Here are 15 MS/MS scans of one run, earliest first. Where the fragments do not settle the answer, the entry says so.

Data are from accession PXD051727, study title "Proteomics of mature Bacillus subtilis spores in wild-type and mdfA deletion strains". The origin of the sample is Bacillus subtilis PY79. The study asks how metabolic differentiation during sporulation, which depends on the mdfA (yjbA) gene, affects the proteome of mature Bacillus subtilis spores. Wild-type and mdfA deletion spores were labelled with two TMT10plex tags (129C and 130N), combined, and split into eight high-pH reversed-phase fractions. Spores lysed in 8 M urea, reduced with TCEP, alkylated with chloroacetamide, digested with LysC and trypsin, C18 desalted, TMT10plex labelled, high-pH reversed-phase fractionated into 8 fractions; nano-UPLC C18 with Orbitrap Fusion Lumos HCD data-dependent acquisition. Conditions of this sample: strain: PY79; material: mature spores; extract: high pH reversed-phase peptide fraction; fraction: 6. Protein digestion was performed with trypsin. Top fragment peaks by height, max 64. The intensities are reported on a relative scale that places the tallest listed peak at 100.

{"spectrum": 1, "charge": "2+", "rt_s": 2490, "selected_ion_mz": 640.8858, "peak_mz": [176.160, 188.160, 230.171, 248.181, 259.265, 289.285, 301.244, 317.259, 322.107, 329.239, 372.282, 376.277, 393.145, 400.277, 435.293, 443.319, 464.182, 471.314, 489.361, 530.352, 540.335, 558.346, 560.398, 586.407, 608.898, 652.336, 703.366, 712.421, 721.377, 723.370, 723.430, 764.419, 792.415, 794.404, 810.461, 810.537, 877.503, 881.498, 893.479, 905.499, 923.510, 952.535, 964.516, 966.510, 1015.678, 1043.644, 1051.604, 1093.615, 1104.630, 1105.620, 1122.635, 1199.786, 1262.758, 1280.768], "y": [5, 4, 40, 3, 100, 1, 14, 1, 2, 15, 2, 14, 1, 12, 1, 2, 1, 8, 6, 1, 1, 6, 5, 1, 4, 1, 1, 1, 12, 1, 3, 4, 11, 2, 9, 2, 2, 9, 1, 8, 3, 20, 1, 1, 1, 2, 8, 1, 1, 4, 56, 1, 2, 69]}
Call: (+229.16)-VAASM(+31.99)ALK(+229.16)
Estimated confidence: strong
Monoisotopic mass: 1279.7576 Da; Neutral mass: 1279.757 Da
Labelled peaks: y1 at 376.277 | y2 at 489.361 | y3 at 560.398 | y4 at 723.430 | y5 at 810.461 | y6 at 881.498 | y7 at 952.535 | b1 at 329.239 | b2 at 400.277 | b3 at 471.314 | b4 at 558.346 | b5 at 721.377 | b6 at 792.415 | b7 at 905.499 | b4-H2O at 540.335 | b5-H2O at 703.366 | a1 at 301.244 | a2 at 372.282 | a3 at 443.319 | a4 at 530.352 | a6 at 764.419 | a7 at 877.503 | precursor at 1280.768 | int(ASM(+31.99)) at 322.107 | int(AASM(+31.99)) at 393.145 | intact tag at 230.171

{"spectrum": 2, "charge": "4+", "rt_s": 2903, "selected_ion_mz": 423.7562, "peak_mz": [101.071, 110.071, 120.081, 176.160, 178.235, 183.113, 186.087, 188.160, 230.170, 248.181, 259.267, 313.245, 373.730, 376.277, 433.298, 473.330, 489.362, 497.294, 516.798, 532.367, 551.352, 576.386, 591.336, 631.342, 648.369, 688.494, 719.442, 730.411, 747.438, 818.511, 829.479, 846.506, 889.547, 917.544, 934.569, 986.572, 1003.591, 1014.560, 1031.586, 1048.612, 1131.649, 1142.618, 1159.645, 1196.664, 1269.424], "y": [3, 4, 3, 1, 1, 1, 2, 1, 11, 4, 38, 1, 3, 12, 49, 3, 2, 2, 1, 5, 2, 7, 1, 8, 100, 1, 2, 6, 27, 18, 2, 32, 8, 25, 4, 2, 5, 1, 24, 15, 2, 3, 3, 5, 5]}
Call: (+229.16)-RFDVVANQVGK(+229.16) isolated at M+1
Estimated confidence: very strong
Monoisotopic mass: 1689.9932 Da; Neutral mass: 1690.996 Da (M+1 peak)
Labelled peaks: y1 at 376.277 | y2 at 433.298 | y3 at 532.367 | b3 at 648.369 | b4 at 747.438 | b5 at 846.506 | b6 at 917.544 | b7 at 1031.586 | b8 at 1159.645 | b3-NH3 at 631.342 | b4-NH3 at 730.411 | b5-NH3 at 829.479 | b7-NH3 at 1014.560 | b8-NH3 at 1142.618 | a4 at 719.442 | a5 at 818.511 | a6 at 889.547 | a7 at 1003.591 | a8 at 1131.649 | int(AN) at 186.087 | imm(Q) at 101.071 | imm(F) at 120.081 | intact tag at 230.170

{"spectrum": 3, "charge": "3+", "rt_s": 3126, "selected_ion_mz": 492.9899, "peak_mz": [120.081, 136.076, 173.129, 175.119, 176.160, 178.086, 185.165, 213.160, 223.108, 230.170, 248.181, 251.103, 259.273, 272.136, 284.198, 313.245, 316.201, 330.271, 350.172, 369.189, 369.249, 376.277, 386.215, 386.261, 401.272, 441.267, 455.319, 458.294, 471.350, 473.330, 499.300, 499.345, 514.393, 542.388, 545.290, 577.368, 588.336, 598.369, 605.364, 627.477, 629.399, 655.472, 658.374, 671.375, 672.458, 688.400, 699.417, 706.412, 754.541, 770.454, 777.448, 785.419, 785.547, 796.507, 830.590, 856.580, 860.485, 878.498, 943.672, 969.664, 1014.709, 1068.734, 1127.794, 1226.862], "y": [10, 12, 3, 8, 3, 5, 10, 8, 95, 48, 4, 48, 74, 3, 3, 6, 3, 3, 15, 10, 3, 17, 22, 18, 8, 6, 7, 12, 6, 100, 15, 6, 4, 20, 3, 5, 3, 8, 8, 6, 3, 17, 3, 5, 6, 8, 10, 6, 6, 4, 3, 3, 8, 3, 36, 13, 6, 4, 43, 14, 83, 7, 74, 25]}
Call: SYVLAIK(+229.16)PK(+229.16)
Estimated confidence: very strong
Monoisotopic mass: 1475.9481 Da; Neutral mass: 1475.948 Da
Labelled peaks: y1 at 376.277 | y2 at 473.330 | y3 at 830.590 | y4 at 943.672 | y5 at 1014.709 | y6 at 1127.794 | y7 at 1226.862 | b2 at 251.103 | b3 at 350.172 | y2-H2O at 455.319 | y5-NH3++ at 499.345 | a2 at 223.108 | int(VL-CO) at 185.165 | int(VL) at 213.160 | int(VLA) at 284.198 | int(IK(+229.16)) at 471.350 | int(AIK(+229.16)) at 542.388 | int(LAIK(+229.16)) at 655.472 | imm(Y) at 136.076 | intact tag at 230.170

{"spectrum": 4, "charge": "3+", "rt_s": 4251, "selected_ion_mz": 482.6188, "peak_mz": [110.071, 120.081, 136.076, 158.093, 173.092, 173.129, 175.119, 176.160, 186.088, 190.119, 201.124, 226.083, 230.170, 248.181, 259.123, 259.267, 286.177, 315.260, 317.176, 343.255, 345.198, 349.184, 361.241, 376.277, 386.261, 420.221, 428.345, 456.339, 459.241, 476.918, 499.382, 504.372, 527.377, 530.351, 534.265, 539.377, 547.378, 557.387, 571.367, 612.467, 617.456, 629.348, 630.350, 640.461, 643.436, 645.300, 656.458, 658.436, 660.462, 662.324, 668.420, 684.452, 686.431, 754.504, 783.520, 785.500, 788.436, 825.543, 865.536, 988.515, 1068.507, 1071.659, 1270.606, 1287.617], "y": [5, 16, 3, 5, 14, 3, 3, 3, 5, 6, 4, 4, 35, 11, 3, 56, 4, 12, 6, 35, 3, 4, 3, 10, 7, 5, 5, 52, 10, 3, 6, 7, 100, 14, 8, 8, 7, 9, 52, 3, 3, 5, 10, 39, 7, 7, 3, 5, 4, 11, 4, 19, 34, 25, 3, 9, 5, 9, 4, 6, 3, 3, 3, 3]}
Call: (+229.16)-ILDLVQNASSR isolated at M+1
Estimated confidence: very strong
Monoisotopic mass: 1443.8248 Da; Neutral mass: 1444.835 Da (M+1 peak)
Labelled peaks: y1 at 175.119 | y3 at 349.184 | y4 at 420.221 | y5 at 534.265 | y6 at 662.324 | b1 at 343.255 | b2 at 456.339 | b3 at 571.367 | b4 at 684.452 | b5 at 783.520 | y1-NH3 at 158.093 | y5-NH3++ at 259.123 | y6-NH3 at 645.300 | a1 at 315.260 | a2 at 428.345 | a4 at 656.458 | intact tag at 230.170

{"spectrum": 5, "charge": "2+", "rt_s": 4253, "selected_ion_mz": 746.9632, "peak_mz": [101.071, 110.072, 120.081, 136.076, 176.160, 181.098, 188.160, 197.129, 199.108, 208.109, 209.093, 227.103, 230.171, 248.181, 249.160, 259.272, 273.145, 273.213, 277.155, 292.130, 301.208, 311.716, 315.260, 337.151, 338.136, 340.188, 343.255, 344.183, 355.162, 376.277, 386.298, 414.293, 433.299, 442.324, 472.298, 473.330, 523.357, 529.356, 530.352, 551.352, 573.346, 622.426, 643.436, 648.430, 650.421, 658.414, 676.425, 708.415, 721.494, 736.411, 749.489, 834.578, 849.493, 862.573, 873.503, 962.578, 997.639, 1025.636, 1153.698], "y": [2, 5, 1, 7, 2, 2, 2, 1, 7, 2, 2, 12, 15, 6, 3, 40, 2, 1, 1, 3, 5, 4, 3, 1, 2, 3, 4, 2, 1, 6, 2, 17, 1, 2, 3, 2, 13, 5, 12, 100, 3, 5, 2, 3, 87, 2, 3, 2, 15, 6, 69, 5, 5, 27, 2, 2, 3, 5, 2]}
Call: (+229.16)-LETYIIPGK(+229.16) isolated at M+1
Estimated confidence: strong
Monoisotopic mass: 1490.9114 Da; Neutral mass: 1491.912 Da (M+1 peak)
Labelled peaks: y1 at 376.277 | y2 at 433.299 | y3 at 530.352 | y4 at 643.436 | b1 at 343.255 | b2 at 472.298 | b3 at 573.346 | b4 at 736.411 | b5 at 849.493 | b6 at 962.578 | a1 at 315.260 | a4 at 708.415 | imm(Y) at 136.076 | intact tag at 230.171

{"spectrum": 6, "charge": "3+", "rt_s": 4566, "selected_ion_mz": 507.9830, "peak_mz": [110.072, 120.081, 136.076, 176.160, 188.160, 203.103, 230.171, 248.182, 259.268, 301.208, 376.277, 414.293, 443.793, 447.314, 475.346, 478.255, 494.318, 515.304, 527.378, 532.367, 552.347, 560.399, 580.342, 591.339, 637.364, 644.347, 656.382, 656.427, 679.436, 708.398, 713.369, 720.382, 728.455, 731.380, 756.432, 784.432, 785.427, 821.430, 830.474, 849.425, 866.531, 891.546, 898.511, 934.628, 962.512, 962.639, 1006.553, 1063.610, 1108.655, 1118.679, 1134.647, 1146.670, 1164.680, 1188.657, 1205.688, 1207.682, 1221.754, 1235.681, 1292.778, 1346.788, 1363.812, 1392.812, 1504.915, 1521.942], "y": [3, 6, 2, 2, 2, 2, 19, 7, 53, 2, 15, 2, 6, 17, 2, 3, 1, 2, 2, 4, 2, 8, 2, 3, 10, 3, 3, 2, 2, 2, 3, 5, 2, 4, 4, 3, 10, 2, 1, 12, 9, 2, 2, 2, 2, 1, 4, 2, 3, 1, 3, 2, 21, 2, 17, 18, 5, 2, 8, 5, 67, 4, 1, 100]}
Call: not identified
Neutral mass: 1520.927 Da

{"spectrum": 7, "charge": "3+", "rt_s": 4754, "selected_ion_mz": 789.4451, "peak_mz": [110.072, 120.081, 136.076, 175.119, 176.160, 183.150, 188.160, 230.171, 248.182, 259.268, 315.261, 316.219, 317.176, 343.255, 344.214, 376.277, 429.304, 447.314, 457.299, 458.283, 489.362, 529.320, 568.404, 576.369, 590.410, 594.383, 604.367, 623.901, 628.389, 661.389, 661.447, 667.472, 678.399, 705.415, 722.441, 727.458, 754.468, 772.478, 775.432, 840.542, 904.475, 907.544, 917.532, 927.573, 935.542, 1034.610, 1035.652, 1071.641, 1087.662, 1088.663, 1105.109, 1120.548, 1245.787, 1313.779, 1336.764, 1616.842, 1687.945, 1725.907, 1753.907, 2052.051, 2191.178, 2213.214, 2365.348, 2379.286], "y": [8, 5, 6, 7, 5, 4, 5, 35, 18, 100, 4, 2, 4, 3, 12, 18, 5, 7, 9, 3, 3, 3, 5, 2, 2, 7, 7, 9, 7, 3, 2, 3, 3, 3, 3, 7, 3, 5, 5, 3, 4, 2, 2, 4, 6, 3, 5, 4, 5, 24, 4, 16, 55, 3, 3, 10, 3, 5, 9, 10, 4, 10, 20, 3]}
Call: (+229.16)-NLFGNETDPIK(+229.16)VIQYR isolated at M+1
Estimated confidence: very strong
Monoisotopic mass: 2364.3207 Da; Neutral mass: 2365.313 Da (M+1 peak)
Labelled peaks: y1 at 175.119 | y5 at 678.399 | y6 at 1035.652 | y8 at 1245.787 | b1 at 344.214 | b2 at 457.299 | b3 at 604.367 | b4 at 661.389 | b5 at 775.432 | b6 at 904.475 | b8 at 1120.548 | b11 at 1687.945 | a1 at 316.219 | a2 at 429.304 | a3 at 576.369 | precursor at 2365.348 | int(PIK(+229.16)) at 568.404 | int(PIK(+229.16)V) at 667.472 | imm(F) at 120.081 | imm(Y) at 136.076 | intact tag at 230.171

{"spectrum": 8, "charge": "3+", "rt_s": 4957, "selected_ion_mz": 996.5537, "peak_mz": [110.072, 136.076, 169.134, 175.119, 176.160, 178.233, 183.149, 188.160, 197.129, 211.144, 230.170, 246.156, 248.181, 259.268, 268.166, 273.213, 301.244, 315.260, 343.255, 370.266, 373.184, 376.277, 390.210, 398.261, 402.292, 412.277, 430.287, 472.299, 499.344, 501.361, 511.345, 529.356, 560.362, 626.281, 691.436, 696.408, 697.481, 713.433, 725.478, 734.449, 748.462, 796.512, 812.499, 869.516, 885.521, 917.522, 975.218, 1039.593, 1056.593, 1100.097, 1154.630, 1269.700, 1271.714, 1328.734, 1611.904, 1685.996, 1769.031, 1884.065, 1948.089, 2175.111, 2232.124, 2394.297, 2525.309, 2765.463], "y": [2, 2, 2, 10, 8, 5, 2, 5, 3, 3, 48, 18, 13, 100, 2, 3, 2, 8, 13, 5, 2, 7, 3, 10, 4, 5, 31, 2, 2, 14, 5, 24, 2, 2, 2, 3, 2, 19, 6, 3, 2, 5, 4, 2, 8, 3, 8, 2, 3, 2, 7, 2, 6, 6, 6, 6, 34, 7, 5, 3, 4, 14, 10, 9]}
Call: (+229.16)-LSVPVAGGEN(+0.98)M(+15.99)K(+229.16)GPAQYVPLLSQR isolated at M+1
Estimated confidence: strong
Monoisotopic mass: 2985.6363 Da; Neutral mass: 2986.639 Da (M+1 peak)
Labelled peaks: y1 at 175.119 | y3 at 390.210 | y6 at 713.433 | y7 at 812.499 | y11 at 1271.714 | y12 at 1328.734 | y13 at 1685.996 | b1 at 343.255 | b2 at 430.287 | b3 at 529.356 | b5 at 725.478 | b6 at 796.512 | b9 at 1039.593 | b10 at 1154.630 | y3-NH3 at 373.184 | y6-NH3 at 696.408 | y14-CH4SO at 1769.031 | y15-CH4SO at 1884.065 | y21-CH4SO at 2394.297 | b2-H2O at 412.277 | b3-H2O at 511.345 | b16-CH4SO at 1948.089 | a1 at 315.260 | a2 at 402.292 | a3 at 501.361 | a5 at 697.481 | int(PVA) at 268.166 | imm(Y) at 136.076 | intact tag at 230.170

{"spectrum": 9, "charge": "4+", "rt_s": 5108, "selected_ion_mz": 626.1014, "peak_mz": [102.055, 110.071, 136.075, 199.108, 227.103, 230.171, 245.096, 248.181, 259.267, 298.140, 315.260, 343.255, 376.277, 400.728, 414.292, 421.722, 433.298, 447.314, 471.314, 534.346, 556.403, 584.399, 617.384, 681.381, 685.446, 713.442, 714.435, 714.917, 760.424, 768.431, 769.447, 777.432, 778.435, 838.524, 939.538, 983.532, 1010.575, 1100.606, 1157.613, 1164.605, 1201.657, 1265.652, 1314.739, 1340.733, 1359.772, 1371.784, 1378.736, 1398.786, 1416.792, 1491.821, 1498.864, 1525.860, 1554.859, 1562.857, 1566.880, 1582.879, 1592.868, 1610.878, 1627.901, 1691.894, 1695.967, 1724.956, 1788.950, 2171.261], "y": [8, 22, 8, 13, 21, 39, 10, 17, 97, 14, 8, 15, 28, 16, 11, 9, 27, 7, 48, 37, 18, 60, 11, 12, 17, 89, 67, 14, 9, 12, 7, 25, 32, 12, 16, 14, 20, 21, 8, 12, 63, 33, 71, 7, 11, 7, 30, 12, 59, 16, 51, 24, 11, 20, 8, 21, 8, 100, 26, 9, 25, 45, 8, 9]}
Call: not identified
Neutral mass: 2500.376 Da

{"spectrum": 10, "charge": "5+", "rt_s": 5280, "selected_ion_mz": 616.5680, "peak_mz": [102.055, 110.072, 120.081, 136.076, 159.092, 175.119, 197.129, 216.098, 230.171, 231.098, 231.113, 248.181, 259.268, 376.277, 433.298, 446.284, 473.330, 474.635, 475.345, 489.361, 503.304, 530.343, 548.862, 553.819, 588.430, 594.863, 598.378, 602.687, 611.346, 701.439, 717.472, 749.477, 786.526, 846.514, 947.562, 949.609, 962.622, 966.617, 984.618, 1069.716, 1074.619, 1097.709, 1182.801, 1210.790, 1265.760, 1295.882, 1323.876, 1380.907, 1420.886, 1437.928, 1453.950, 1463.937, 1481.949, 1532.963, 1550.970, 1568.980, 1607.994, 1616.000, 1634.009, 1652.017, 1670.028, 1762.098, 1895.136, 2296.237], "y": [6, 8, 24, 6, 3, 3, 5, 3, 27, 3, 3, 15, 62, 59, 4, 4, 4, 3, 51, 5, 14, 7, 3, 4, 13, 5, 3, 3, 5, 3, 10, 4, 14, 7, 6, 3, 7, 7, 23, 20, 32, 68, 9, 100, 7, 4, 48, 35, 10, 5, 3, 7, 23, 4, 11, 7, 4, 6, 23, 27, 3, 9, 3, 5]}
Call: (+229.16)-QAK(+229.16)PTILIGTSTVSGAFTEEIVK(+229.16) isolated at M+1
Estimated confidence: very strong
Monoisotopic mass: 3076.7992 Da; Neutral mass: 3077.804 Da (M+1 peak)
Labelled peaks: y1 at 376.277 | y2 at 475.345 | y3 at 588.430 | y4 at 717.472 | y5 at 846.514 | y6 at 947.562 | b3 at 786.526 | b5 at 984.618 | b6 at 1097.709 | b7 at 1210.790 | b8 at 1323.876 | b9 at 1380.907 | b10 at 1481.949 | b11 at 1568.980 | b12 at 1670.028 | b5-H2O at 966.617 | b10-H2O at 1463.937 | b11-H2O at 1550.970 | b12-H2O at 1652.017 | b15-H2O at 1895.136 | a6 at 1069.716 | a7 at 1182.801 | a8 at 1295.882 | a10 at 1453.950 | int(SGA) at 216.098 | int(TE) at 231.098 | imm(E) at 102.055 | imm(F) at 120.081 | intact tag at 230.171

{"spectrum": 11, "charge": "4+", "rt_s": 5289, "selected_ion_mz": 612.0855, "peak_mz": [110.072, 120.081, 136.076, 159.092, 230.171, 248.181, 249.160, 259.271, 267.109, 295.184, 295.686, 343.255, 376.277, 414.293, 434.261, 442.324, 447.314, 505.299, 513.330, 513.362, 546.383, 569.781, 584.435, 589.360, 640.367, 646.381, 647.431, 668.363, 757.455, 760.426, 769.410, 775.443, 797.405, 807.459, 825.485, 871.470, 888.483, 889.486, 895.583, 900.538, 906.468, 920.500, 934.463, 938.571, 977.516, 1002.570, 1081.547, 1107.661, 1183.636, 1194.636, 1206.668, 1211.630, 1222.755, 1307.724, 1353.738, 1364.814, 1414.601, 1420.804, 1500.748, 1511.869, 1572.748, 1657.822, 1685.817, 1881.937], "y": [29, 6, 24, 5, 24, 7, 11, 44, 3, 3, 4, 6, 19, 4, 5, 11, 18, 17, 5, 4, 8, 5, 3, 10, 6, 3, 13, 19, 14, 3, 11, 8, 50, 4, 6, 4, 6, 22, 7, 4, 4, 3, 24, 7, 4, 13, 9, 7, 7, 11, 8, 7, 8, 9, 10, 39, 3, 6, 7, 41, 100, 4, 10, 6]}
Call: (+229.16)-GFAYEHFGLSPDIITVAK(+229.16) with a sodium ion in place of a proton (+21.982 Da) (unlocalised)
Estimated confidence: strong
Neutral mass: 2444.313 Da
Labelled peaks: y1 at 376.277 | y2 at 447.314 | y3 at 546.383 | y4 at 647.431 | y8 at 1107.661 | y12 at 1511.869 | y14++ at 889.486 | b2 at 434.261 | b3 at 505.299 | b4 at 668.363 | b5 at 797.405 | b6 at 934.463 | b8++ at 569.781 | b13 at 1685.817 | b15-H2O at 1881.937 | a4 at 640.367 | a5 at 769.410 | a6 at 906.468 | a13 at 1657.822 | int(EH) at 267.109 | imm(H) at 110.072 | imm(F) at 120.081 | imm(Y) at 136.076 | intact tag at 230.171

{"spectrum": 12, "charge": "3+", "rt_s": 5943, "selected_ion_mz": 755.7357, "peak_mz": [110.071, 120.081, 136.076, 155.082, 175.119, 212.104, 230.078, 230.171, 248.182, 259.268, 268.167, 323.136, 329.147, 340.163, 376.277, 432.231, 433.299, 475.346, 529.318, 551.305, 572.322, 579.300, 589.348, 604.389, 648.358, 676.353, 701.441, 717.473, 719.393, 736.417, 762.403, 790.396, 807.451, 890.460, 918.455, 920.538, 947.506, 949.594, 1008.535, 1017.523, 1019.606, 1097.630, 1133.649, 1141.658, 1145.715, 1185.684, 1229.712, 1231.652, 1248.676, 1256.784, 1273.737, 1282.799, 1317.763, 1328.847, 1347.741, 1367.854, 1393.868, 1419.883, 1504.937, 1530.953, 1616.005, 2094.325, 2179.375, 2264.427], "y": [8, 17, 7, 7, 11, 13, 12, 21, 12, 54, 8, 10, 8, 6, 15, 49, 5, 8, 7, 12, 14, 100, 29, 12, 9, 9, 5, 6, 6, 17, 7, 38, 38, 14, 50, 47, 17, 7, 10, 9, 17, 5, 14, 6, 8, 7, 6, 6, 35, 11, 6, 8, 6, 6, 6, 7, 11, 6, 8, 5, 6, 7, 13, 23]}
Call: (+229.16)-SDFPNQVN(+0.98)NVLAFPGIFR
Estimated confidence: strong
Monoisotopic mass: 2264.1793 Da; Neutral mass: 2264.185 Da
Labelled peaks: y1 at 175.119 | y5 at 589.348 | y6 at 736.417 | y7 at 807.451 | y8 at 920.538 | y9 at 1019.606 | y10 at 1133.649 | y11 at 1248.676 | y12 at 1347.741 | b2 at 432.231 | b3 at 579.300 | b4 at 676.353 | b5 at 790.396 | b6 at 918.455 | b7 at 1017.523 | y5-NH3 at 572.322 | y6-NH3 at 719.393 | y11-NH3 at 1231.652 | a3 at 551.305 | a4 at 648.358 | a5 at 762.403 | a6 at 890.460 | int(PG) at 155.082 | int(PN) at 212.104 | int(N(+0.98)N) at 230.078 | int(PGI) at 268.167 | int(VN(+0.98)N) at 329.147 | int(PNQ) at 340.163 | imm(F) at 120.081 | intact tag at 230.171

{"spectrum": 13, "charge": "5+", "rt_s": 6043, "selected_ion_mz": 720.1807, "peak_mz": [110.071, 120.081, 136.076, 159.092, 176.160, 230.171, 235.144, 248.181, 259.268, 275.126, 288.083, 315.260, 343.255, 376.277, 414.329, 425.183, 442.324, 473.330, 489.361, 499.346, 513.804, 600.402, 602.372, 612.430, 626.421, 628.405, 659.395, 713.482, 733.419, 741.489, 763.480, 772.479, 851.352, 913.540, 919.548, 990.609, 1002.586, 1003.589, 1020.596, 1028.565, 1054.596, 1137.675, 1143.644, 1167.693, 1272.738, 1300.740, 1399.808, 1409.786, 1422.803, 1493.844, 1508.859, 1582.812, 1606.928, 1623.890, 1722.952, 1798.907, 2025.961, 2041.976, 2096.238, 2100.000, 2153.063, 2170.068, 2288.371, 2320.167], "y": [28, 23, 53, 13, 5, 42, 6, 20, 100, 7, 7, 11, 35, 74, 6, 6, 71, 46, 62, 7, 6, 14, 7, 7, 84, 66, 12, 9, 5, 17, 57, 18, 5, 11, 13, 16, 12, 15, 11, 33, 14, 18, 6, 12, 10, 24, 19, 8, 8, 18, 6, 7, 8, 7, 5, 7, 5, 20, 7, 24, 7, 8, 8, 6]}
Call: (+229.16)-LVWLGDDYAALNTNEDGVVYFNIHHIK(+229.16) with a sodium ion in place of a proton (+21.982 Da) (unlocalised)
Estimated confidence: strong
Neutral mass: 3595.867 Da
Labelled peaks: y1 at 376.277 | y2 at 489.361 | y3 at 626.421 | y4 at 763.480 | y6 at 990.609 | y7 at 1137.675 | y8 at 1300.740 | y9 at 1399.808 | b1 at 343.255 | b2 at 442.324 | b3 at 628.405 | b4 at 741.489 | b6 at 913.540 | b12 at 1582.812 | b16 at 2041.976 | a1 at 315.260 | a2 at 414.329 | int(HH) at 275.126 | int(YFN) at 425.183 | imm(H) at 110.071 | imm(F) at 120.081 | imm(Y) at 136.076 | imm(W) at 159.092 | intact tag at 230.171

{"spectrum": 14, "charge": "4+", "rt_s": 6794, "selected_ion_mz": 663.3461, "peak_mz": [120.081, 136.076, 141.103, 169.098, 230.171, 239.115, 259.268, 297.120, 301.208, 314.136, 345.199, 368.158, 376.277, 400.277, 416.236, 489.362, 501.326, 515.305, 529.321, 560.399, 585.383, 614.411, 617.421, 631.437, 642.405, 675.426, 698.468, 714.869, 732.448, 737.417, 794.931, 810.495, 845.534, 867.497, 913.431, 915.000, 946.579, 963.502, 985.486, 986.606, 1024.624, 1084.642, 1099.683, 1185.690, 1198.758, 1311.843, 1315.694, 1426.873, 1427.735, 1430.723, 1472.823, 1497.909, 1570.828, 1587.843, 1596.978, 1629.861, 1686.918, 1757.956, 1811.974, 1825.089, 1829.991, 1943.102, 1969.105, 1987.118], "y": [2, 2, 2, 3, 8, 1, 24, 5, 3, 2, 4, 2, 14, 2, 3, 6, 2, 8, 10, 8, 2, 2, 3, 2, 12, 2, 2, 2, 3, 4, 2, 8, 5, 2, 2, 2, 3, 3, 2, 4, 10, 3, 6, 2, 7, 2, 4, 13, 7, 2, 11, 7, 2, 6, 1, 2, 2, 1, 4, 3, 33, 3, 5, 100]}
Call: not identified
Neutral mass: 2649.355 Da

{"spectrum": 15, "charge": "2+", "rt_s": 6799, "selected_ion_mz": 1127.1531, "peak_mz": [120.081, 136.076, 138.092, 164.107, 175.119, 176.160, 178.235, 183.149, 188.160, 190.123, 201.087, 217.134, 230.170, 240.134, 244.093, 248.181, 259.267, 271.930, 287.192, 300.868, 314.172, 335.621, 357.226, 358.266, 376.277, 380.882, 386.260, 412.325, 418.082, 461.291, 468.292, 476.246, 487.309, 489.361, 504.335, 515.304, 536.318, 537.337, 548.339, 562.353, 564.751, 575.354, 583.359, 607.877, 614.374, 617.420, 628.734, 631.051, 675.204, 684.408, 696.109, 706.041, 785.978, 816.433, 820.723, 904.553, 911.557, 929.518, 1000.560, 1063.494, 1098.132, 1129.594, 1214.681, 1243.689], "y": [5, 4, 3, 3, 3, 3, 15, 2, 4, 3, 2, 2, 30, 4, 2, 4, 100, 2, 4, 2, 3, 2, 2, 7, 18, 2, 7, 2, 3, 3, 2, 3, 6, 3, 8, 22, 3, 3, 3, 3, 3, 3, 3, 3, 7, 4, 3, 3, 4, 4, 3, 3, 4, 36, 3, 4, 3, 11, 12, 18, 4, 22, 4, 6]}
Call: (+229.16)-GVEVSDIAELVFFLQK(+229.16) isolated at M+1
Estimated confidence: very strong
Monoisotopic mass: 2251.2870 Da; Neutral mass: 2252.292 Da (M+1 peak)
Labelled peaks: y1 at 376.277 | y2 at 504.335 | y3 at 617.420 | y5 at 911.557 | b1 at 287.192 | b2 at 386.260 | b3 at 515.304 | b4 at 614.374 | b6 at 816.433 | b7 at 929.518 | b8 at 1000.560 | b9 at 1129.594 | a2 at 358.266 | a3 at 487.309 | int(IAE) at 314.172 | imm(F) at 120.081 | intact tag at 230.170